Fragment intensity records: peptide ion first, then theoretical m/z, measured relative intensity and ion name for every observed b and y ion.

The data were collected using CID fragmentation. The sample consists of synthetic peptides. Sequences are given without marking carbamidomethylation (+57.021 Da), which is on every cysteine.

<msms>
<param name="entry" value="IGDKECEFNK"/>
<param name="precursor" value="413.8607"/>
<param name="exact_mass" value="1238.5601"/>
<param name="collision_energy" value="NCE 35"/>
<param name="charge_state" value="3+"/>
<m_z>147.113 171.113 204.616 261.156 269.137 272.142 286.140 349.152 352.158 408.224 413.674 416.679 477.721 490.213 535.235 537.267 543.277 547.235 563.745 697.297 703.308 826.340 832.351 979.419</m_z>
<rel>1 3 1 1 1 1 1 1 1 4 1 1 4 1 15 1 1 1 100 1 1 1 1 1</rel>
<ann>"y1" "b2" "y3(2+)" "y2" "y4(2+)" "b5(2+)" "b3" "y5(2+)" "b6(2+)" "y3" "y6(2+)" "b7(2+)" "y7(2+)" "b8(2+)" "y8(2+)" "y4" "b5" "b9(2+)" "y9(2+)" "y5" "b6" "y6" "b7" "b8"</ann>
</msms>

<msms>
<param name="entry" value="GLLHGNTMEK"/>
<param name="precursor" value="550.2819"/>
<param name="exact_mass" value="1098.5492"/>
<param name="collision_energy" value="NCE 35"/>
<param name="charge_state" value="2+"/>
<m_z>171.113 276.155 284.197 311.647 340.158 347.188 407.196 408.687 412.708 421.256 465.229 478.277 508.244 521.771 592.320 622.286 679.308 693.368 816.367 824.408 929.451 953.451</m_z>
<rel>2 3 3 1 1 1 3 100 1 22 66 3 3 4 3 6 84 4 53 8 9 20</rel>
<ann>"b2" "y2" "b3" "y5(2+)" "y6(2+)" "b7(2+)" "y3" "y7(2+)" "b8(2+)" "b4" "y8(2+)" "b5" "y4" "y9(2+)" "b6" "y5" "y6" "b7" "y7" "b8" "y8" "b9"</ann>
</msms>

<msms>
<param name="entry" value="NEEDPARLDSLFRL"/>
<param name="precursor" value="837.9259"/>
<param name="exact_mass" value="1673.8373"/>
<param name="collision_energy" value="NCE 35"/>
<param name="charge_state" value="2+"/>
<m_z>244.093 288.203 373.135 432.253 435.271 463.222 488.162 510.303 545.822 548.355 564.252 594.348 620.794 635.388 651.862 656.252 694.328 716.383 750.414 772.379 780.904 812.353 863.499 925.437 1019.600 1040.464 1090.637 1127.496 1187.690 1240.580 1302.716 1387.649 1431.759 1543.750</m_z>
<rel>1 1 1 1 1 1 1 1 1 1 1 100 1 27 7 1 1 10 3 10 1 1 3 1 1 20 1 1 1 1 1 1 1 1</rel>
<ann>"b2" "y2" "b3" "y7(2+)" "y3" "b8(2+)" "b4" "y8(2+)" "y9(2+)" "y4" "b10(2+)" "y10(2+)" "b11(2+)" "y5" "y11(2+)" "b6" "b12(2+)" "y12(2+)" "y6" "b13(2+)" "y13(2+)" "b7" "y7" "b8" "y8" "b9" "y9" "b10" "y10" "b11" "y11" "b12" "y12" "b13"</ann>
</msms>

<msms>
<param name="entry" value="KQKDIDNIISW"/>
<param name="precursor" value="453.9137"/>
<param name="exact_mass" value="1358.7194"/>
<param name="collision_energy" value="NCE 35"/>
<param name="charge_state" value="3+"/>
<m_z>129.084 193.132 205.097 257.161 292.129 307.187 364.701 405.213 421.722 478.264 500.283 518.297 534.806 552.290 578.322 613.367 616.320 632.340 728.394 747.367 842.437 955.521</m_z>
<rel>1 1 22 1 37 1 1 2 1 9 1 1 82 1 100 1 4 1 1 1 1 1</rel>
<ann>"b2(2+)" "b3(2+)" "y1" "b2" "y2" "b5(2+)" "b6(2+)" "y3" "b7(2+)" "b8(2+)" "b4" "y4" "b9(2+)" "y9(2+)" "b10(2+)" "b5" "y10(2+)" "y5" "b6" "y6" "b7" "b8"</ann>
</msms>

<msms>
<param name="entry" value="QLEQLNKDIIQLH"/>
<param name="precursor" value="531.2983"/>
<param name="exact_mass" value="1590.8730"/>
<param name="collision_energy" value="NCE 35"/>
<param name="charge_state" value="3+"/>
<m_z>156.077 199.113 242.150 255.655 269.161 312.197 369.711 371.193 397.219 427.740 433.758 485.254 490.780 499.251 510.303 541.796 547.322 598.338 611.351 612.335 623.388 662.367 675.872 718.909 726.378 732.414 738.414 854.473 866.509 969.500 980.552 1082.584 1093.636 1195.668</m_z>
<rel>7 1 3 9 7 4 2 3 20 1 10 7 23 1 100 3 17 2 16 4 19 2 42 2 1 2 22 1 2 2 1 1 1 1</rel>
<ann>"y1" "y3(2+)" "b2" "y4(2+)" "y2" "y5(2+)" "y6(2+)" "b3" "y3" "b7(2+)" "y7(2+)" "b8(2+)" "y8(2+)" "b4" "y4" "b9(2+)" "y9(2+)" "b10(2+)" "y10(2+)" "b5" "y5" "b11(2+)" "y11(2+)" "b12(2+)" "b6" "y12(2+)" "y6" "b7" "y7" "b8" "y8" "b9" "y9" "b10"</ann>
</msms>

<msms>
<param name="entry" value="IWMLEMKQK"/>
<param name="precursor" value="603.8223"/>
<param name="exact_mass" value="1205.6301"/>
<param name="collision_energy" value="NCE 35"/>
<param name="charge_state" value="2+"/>
<m_z>275.171 300.171 332.178 388.720 403.266 431.211 454.241 534.307 544.295 547.280 663.349 673.338 776.433 804.378 907.474 932.473 1060.532 1093.553</m_z>
<rel>4 38 1 1 4 14 9 16 4 36 22 5 43 6 100 4 9 4</rel>
<ann>"y2" "b2" "y5(2+)" "y6(2+)" "y3" "b3" "y7(2+)" "y4" "b4" "y8(2+)" "y5" "b5" "y6" "b6" "y7" "b7" "b8" "y8"</ann>
</msms>

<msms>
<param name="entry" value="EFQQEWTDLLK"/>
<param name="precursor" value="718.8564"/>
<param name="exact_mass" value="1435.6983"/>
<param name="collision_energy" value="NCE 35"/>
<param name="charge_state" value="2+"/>
<m_z>260.197 277.118 295.181 373.281 388.221 405.177 488.308 533.235 580.801 589.356 654.335 662.278 775.435 848.357 904.477 949.405 1032.536 1064.432 1160.595 1177.516 1290.600 1307.663</m_z>
<rel>13 3 1 7 6 5 35 5 44 70 7 15 100 9 65 7 53 3 20 7 13 1</rel>
<ann>"y2" "b2" "y5(2+)" "y3" "y6(2+)" "b3" "y4" "b4" "y9(2+)" "y5" "y10(2+)" "b5" "y6" "b6" "y7" "b7" "y8" "b8" "y9" "b9" "b10" "y10"</ann>
</msms>

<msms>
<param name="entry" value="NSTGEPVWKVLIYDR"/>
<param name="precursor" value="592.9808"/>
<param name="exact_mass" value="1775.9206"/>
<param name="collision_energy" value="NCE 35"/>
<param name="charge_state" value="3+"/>
<m_z>175.119 202.082 227.108 283.650 290.146 303.130 340.192 360.151 389.727 453.209 489.194 546.814 549.783 566.293 586.247 606.325 644.874 662.867 679.377 685.315 709.396 737.906 744.398 778.446 788.430 801.912 831.946 871.394 906.541 999.489 1098.558 1211.642 1288.741</m_z>
<rel>1 8 10 1 1 3 1 1 1 19 3 2 7 24 1 7 21 6 8 1 4 65 3 5 100 1 6 2 1 1 1 1 1</rel>
<ann>"y1" "b2" "y3(2+)" "y4(2+)" "y2" "b3" "y5(2+)" "b4" "y6(2+)" "y3" "b5" "y8(2+)" "b10(2+)" "y4" "b6" "b11(2+)" "y10(2+)" "b12(2+)" "y5" "b7" "y11(2+)" "y12(2+)" "b13(2+)" "y6" "y13(2+)" "b14(2+)" "y14(2+)" "b8" "y7" "b9" "b10" "b11" "y10"</ann>
</msms>

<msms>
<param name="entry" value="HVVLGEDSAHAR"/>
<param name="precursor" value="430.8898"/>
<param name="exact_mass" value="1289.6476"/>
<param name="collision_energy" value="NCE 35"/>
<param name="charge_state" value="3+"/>
<m_z>175.119 192.111 225.147 227.630 237.135 246.156 253.658 271.146 318.179 328.659 336.203 375.693 383.215 393.180 419.209 421.691 449.287 454.252 478.233 506.309 523.257 527.767 541.284 558.775 577.302 635.351 656.311 750.378 785.354 837.410 842.375 908.447 955.459</m_z>
<rel>6 19 1 7 57 19 1 42 17 51 14 2 51 4 14 40 21 22 38 16 10 100 20 5 38 24 19 22 3 5 25 4 5</rel>
<ann>"y1" "y3(2+)" "b4(2+)" "y4(2+)" "b2" "y2" "b5(2+)" "y5(2+)" "b6(2+)" "y6(2+)" "b3" "b7(2+)" "y3" "y7(2+)" "b8(2+)" "y8(2+)" "b4" "y4" "y9(2+)" "b5" "b10(2+)" "y10(2+)" "y5" "b11(2+)" "y11(2+)" "b6" "y6" "b7" "y7" "b8" "y8" "b9" "y9"</ann>
</msms>

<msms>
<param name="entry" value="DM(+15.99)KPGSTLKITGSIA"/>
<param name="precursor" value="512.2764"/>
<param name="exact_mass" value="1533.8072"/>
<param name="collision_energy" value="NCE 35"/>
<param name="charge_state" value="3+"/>
<m_z>196.086 203.139 263.070 273.123 290.171 316.639 345.213 347.193 367.163 391.165 401.755 423.705 448.240 452.279 487.752 488.217 524.306 544.294 545.239 561.324 594.818 623.329 632.271 636.880 666.845 689.419 723.387 733.319 802.503 846.403 903.551 974.498 990.583 1087.582 1188.629</m_z>
<rel>1 2 1 1 1 1 1 1 1 1 1 2 1 1 1 1 1 2 1 1 4 2 1 1 71 2 100 1 1 1 1 1 1 1 1</rel>
<ann>"b3(2+)" "y2" "b2" "b5(2+)" "y3" "b6(2+)" "y7(2+)" "y4" "b7(2+)" "b3" "y8(2+)" "b8(2+)" "y5" "y9(2+)" "b9(2+)" "b4" "y11(2+)" "b10(2+)" "b5" "y6" "b11(2+)" "b12(2+)" "b6" "y13(2+)" "b13(2+)" "y7" "b14(2+)" "b7" "y8" "b8" "y9" "b9" "y10" "b10" "b11"</ann>
</msms>